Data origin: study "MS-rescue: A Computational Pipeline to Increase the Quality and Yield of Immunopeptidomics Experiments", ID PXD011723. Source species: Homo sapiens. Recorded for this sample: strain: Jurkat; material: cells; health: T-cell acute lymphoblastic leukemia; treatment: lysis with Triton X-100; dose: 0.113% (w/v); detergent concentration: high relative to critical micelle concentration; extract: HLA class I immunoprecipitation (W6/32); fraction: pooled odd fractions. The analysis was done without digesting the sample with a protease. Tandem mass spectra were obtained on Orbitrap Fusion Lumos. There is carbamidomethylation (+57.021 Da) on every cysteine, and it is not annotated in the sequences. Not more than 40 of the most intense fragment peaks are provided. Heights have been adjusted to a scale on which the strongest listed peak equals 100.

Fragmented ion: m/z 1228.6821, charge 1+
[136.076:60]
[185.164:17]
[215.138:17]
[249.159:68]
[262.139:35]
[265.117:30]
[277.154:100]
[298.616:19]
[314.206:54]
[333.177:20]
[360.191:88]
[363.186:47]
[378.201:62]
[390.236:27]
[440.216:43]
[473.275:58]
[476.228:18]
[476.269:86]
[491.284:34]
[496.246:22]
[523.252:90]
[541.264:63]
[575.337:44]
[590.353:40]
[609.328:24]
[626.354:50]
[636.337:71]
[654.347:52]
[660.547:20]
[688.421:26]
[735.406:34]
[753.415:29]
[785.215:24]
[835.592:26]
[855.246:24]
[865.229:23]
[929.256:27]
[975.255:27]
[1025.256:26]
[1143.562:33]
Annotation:
136.076	immonium Y
215.138	internal TL
249.159	a2
262.139	y2
265.117	internal YT
277.154	b2
314.206	internal TLV
360.191	internal LYT-H2O
363.186	y3
378.201	internal LYT
440.216	b3
476.269	y4
491.284	internal LYTL
541.264	b4
575.337	y5
626.354	a5
636.337	b5-H2O
654.347	b5
688.421	y6
735.406	b6-H2O
753.415	b6
Leading candidate: YLYTLVITDK 0.99
Formula: C59H93N11O17
Intensity explained: 66%
Cleavages seen: 7 of 9
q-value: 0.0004
Protein: Large ribosomal subunit protein eL38 (RPL38, P63173)
Residues: 41-50
Taxon: Homo sapiens
Neutral mass: 1227.675 Da